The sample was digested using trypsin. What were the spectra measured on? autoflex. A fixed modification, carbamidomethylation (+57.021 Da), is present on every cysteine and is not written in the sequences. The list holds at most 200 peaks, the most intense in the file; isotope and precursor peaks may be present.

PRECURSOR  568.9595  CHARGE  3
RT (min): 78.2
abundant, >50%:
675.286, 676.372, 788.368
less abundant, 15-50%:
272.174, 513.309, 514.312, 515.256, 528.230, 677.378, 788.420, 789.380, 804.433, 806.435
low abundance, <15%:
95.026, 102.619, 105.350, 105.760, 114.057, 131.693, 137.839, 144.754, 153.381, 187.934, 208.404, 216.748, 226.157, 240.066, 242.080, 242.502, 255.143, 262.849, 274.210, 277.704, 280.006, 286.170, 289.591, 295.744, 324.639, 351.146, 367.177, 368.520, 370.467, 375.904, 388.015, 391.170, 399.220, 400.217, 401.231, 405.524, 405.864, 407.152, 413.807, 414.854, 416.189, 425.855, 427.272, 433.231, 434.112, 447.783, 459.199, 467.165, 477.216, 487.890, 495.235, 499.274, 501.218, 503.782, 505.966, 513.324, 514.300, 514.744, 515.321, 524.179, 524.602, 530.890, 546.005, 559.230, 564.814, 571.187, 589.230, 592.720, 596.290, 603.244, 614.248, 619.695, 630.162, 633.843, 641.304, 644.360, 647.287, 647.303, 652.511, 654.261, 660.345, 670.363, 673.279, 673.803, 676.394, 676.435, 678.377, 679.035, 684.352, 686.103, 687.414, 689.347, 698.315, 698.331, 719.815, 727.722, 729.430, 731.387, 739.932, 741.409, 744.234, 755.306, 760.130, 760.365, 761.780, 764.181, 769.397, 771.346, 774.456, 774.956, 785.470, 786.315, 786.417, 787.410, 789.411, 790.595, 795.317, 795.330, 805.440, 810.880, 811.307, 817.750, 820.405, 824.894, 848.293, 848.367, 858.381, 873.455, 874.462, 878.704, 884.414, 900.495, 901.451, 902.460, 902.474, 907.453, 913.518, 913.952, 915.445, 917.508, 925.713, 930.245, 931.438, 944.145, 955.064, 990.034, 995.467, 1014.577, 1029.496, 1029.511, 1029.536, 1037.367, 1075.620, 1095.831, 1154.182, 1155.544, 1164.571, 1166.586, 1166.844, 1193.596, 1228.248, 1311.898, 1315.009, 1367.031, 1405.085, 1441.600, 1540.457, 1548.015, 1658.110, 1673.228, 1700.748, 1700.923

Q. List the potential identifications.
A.
- NFEHFLLQYLQPR - 99%

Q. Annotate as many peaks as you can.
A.
* 255.143 = y2-NH3+
* 272.174 = y2+
* 513.309 = y4+
* 514.312 = y4+ 13C
* 515.256 = b8++
* 647.287 = a5+
* 675.286 = b5+
* 676.372 = y5+
* 677.378 = y5+ 13C
* 678.377 = y5+ 13C2
* 771.346 = b6-NH3+
* 787.410 = y6-NH3+
* 788.368 = b6+
* 804.433 = y6+
* 805.440 = y6+ 13C
* 873.455 = a7+
* 884.414 = b7-NH3+
* 900.495 = y7-NH3+
* 901.451 = b7+
* 902.460 = b7+ 13C
* 917.508 = y7+
* 1029.511 = b8+

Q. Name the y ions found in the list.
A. y2, y4, y5, y6 and y7.